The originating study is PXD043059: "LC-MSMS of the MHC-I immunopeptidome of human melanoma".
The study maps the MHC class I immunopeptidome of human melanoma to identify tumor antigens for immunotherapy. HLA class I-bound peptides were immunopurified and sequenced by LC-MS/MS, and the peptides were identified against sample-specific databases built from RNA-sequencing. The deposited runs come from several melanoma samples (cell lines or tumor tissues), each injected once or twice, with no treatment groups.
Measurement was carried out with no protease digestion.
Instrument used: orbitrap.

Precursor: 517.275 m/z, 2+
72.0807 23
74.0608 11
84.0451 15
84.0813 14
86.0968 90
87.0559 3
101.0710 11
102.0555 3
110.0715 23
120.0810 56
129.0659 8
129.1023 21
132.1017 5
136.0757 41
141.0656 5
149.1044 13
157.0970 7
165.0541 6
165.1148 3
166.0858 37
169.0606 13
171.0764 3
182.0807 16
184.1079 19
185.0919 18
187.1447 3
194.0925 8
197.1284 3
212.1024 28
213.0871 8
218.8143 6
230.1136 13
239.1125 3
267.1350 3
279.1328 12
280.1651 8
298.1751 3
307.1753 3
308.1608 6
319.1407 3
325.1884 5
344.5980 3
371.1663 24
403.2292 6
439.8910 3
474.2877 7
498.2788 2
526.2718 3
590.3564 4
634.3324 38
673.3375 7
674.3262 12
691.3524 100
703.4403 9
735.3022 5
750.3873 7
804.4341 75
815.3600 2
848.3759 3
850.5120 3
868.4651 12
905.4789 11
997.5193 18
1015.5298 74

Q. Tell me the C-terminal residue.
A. That is phenylalanine (F).

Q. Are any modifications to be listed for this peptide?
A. Modifications to report: none.

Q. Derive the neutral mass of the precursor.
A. That works out to 1032.535 Da: (m/z − 1.00728) × 2.

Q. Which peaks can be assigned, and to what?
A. 74.06: imm T, 84.05: imm Q-NH3, 86.10: imm L/I, 87.06: imm N, 101.07: a1, 120.08: imm F, 166.09: y1, 212.10: b2-H2O, 213.09: b2-NH3, 230.11: b2, 267.14: y2, 325.19: b3-H2O, 634.33: y5, 673.34: y6-H2O, 674.33: y6-NH3, 691.35: y6, 750.39: b7-NH3, 804.43: y7, 868.47: b8, 905.48: y8

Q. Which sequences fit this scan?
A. QTIGPRNTF
Match confidence: 0.99

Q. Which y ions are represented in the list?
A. y1, y2, y5, y6, y7 and y8.